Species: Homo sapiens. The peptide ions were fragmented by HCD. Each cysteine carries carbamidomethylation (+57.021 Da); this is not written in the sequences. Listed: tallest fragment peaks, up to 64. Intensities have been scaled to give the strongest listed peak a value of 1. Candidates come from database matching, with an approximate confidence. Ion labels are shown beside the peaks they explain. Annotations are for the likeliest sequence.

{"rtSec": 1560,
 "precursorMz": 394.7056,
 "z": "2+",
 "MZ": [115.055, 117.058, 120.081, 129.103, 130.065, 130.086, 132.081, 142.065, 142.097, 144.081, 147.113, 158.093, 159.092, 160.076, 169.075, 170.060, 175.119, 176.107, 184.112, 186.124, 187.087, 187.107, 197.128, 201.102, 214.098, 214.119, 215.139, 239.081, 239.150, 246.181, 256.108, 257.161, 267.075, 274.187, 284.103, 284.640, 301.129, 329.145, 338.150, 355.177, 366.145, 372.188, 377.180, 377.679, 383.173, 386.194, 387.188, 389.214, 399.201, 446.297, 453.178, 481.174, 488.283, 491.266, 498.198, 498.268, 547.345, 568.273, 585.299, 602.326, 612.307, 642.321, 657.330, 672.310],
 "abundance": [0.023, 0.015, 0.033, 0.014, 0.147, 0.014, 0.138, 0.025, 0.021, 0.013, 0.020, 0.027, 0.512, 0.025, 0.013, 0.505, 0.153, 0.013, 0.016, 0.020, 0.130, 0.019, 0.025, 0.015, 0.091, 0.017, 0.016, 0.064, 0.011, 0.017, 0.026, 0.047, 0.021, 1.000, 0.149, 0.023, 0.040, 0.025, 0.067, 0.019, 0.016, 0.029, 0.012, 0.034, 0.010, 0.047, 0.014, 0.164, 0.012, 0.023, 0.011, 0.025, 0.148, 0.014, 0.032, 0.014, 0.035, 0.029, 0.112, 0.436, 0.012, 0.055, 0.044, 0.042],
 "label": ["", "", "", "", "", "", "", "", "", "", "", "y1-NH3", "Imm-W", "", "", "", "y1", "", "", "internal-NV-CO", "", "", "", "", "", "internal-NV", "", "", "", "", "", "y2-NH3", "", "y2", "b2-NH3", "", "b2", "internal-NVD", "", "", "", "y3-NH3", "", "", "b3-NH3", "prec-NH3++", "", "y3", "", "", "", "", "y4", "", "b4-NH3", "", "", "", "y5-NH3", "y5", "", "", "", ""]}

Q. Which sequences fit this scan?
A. WNVDVR (0.99)